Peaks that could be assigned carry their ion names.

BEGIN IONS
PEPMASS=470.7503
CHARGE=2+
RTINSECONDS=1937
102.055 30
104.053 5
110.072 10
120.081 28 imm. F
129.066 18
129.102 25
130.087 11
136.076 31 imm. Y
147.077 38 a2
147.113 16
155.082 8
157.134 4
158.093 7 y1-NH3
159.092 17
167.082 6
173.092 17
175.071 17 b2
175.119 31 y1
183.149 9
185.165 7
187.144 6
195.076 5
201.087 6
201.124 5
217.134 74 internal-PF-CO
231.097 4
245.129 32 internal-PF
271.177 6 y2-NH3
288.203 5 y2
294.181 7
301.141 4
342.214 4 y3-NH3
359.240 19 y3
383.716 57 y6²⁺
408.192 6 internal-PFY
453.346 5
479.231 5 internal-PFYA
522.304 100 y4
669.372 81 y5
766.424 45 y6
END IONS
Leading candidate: SSPFYALR, probability 0.90
Modifications: none
Formula: C44H65N11O12
Precursor mass error: +4.9 ppm
Bonds covered: 6 of 7
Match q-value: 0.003
Neutral mass: 939.486 Da

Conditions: Species sampled: Salmo salar. Sample details: material: blood serum. The digest was prepared with trypsin. Note that the data were acquired on Q Exactive with HCD fragmentation.